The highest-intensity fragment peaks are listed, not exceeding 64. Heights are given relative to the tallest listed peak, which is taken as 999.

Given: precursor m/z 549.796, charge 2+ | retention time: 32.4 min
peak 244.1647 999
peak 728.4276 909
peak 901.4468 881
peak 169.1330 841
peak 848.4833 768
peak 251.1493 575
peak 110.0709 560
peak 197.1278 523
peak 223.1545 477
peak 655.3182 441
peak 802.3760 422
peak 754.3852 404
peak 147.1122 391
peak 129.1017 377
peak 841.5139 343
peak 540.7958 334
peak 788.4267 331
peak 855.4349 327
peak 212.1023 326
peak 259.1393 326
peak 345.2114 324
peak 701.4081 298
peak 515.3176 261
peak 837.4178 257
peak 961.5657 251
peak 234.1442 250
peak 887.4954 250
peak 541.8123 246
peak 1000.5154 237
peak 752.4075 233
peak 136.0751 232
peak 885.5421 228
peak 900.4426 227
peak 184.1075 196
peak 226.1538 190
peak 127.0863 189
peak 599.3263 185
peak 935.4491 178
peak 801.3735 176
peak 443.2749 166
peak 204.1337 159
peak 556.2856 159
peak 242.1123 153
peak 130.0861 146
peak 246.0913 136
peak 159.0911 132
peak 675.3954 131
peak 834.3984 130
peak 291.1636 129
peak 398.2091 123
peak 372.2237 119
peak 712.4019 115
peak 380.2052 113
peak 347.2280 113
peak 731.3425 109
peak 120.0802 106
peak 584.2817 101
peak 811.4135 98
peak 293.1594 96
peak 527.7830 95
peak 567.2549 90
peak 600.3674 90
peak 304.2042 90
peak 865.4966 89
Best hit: QT[Dehydrated]VSWAVTPK - probable
Molecular formula: C51H79N13O14 | Explained intensity: 34% | Bond coverage: 7 of 9 | Residues the ladder does not order: Q1-T2, S4-W5
Peak identities:
244.1647  y2+
655.3182  b6+
754.3852  b7+
147.1122  y1+
129.1017  y1-H2O+
540.7958  prec-H2O++
788.4267  y7+
855.4349  b8+
212.1023  b2+
345.2114  y3+
515.3176  y5+
837.4178  b8-H2O+
887.4954  y8+
184.1075  a2+
226.1538  y2-H2O+
556.2856  a5+
130.0861  y1-NH3+
159.0911  imm. W
584.2817  b5+
293.1594  b3-H2O+
567.2549  b5-NH3+

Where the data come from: Sample species: Homo sapiens. Proteomic analysis of colon biopsy tissue from ulcerative colitis patients, comparing responders and non-responders to infliximab, and severe versus mild disease without infliximab history. The aim is to identify candidate drug targets and predictors of non-response to infliximab. Conditions of this sample: material: colon biopsy tissue; clinical group: severe ulcerative colitis; treatment: none (no infliximab history). The proteins were cleaved with trypsin. Measured on Orbitrap Exploris 480 (HCD).